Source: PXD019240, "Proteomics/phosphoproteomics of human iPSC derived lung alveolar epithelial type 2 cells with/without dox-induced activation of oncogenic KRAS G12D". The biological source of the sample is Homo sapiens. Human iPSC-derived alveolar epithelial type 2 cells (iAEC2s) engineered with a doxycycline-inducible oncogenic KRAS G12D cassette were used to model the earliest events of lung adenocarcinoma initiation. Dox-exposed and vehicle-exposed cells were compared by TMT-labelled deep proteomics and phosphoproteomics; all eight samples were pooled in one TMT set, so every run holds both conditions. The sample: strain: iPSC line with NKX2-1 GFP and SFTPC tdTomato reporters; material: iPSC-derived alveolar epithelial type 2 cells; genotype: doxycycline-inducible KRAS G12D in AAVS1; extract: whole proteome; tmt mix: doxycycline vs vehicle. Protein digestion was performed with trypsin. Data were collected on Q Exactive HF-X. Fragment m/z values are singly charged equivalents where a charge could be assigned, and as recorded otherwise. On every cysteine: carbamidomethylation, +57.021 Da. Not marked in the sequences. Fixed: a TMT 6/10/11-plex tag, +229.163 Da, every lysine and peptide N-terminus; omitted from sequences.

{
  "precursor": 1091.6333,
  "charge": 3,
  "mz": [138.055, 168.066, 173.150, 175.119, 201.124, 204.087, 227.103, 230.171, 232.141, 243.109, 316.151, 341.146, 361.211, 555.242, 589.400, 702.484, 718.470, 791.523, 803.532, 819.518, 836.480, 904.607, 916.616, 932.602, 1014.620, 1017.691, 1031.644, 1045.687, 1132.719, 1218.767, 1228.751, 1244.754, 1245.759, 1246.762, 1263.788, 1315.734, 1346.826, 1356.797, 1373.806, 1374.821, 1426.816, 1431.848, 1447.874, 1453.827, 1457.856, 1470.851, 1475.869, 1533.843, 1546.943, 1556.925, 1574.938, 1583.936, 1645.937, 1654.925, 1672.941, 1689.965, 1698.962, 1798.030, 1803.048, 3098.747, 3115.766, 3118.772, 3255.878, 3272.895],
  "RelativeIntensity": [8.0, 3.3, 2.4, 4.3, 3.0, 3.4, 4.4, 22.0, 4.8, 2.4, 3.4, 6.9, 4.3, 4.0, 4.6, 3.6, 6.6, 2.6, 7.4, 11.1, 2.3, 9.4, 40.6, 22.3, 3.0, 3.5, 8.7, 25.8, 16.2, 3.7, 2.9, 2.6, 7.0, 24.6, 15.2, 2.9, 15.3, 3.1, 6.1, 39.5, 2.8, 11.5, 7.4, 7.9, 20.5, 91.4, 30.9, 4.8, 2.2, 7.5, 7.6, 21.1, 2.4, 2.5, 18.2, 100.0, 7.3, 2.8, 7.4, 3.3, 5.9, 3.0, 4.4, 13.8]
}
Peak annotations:
175.119,y1
201.124,LS internal
227.103,PE internal
230.171,whole tag
232.141,y2
243.109,NQ internal
316.151,TVD internal
341.146,PEN internal
361.211,b1
555.242,PENVD internal
589.400,y3
702.484,y4
718.470,b2
791.523,a3
803.532,y5
819.518,b3
836.480,b11-18^2
904.607,a4
916.616,y6
932.602,b4
1014.620,y7-17
1017.691,a5
1031.644,y7
1045.687,b5
1132.719,b6
1218.767,a7
1228.751,b7-18
1244.754,y9
1246.762,b7
1346.826,a8
1373.806,y10
1374.821,b8
1447.874,a9
1453.827,y11-17
1457.856,b9-18
1470.851,y11
1475.869,b9
1546.943,a10
1556.925,b10-18
1574.938,b10
1583.936,y12
1672.941,b11-17
1689.965,b11
1698.962,y13
1798.030,y14
1803.048,b12
3272.895,prec
Likeliest peptide: MKTILSNQTVDIPENVDITLKGR [99%]
Elemental formula: C135[13C]12H253N34[15N]3O43S; Theoretical neutral mass: 3271.8782 Da; Error: -0.0 ppm; Bond coverage: 21 of 22; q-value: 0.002; Protein: Large ribosomal subunit protein uL6 (RPL9, P32969); Position in protein: 1-23; Observed mass: 3271.878 Da